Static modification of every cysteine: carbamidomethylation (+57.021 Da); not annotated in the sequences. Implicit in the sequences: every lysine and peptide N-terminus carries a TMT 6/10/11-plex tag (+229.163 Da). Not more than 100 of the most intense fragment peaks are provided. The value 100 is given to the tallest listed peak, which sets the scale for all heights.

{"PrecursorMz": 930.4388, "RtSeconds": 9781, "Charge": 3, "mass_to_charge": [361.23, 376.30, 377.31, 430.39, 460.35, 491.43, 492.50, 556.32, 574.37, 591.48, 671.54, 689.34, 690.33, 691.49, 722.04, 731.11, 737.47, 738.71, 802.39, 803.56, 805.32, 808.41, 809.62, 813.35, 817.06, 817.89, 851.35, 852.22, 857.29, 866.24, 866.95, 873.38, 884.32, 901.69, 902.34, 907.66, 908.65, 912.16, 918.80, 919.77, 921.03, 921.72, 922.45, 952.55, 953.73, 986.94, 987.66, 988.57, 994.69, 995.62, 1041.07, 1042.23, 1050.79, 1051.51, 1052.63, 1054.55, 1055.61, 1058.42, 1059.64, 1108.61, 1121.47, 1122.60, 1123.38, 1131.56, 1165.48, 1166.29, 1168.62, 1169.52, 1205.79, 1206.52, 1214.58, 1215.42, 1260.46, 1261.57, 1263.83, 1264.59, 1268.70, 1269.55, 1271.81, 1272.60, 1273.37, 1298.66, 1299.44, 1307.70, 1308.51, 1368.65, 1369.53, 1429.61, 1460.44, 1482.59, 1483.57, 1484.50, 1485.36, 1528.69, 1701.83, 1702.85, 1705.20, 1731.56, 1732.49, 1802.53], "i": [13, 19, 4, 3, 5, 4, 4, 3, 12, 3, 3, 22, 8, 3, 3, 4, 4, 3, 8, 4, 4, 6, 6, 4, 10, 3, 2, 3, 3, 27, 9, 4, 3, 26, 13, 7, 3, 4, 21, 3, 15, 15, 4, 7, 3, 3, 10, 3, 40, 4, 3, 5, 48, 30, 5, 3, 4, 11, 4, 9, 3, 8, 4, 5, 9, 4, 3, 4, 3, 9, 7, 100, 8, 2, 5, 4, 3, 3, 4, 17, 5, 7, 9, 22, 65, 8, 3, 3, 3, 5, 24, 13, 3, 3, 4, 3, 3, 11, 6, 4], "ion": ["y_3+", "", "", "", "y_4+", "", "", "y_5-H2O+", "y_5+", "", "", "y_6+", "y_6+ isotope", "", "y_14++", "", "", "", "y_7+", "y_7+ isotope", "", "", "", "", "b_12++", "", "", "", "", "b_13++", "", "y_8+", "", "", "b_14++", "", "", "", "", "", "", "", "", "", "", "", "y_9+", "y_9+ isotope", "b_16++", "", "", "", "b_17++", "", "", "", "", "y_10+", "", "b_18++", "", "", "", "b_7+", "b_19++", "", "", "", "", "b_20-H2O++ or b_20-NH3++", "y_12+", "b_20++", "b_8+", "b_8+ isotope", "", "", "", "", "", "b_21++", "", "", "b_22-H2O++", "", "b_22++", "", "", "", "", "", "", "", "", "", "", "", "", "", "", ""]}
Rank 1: VYDDDFFESLDGVANALDNVDAR [fairly high]
Chemical formula: C119[13C]4H182N29[15N]O44
Intensity explained: 52%
Bond coverage: 15 of 22
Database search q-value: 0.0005
From protein: E1 ubiquitin-activating enzyme (uba1, A0A671UQN0)
Location: 592-614
Taxon: Sparus aurata
Stretches of unproven order: V1-F7, L10-D11

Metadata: Sample organism: Sparus aurata. Digestion: trypsin. Ions fragmented via CID. Low-resolution MS/MS; allow 0.5 m/z on fragment masses.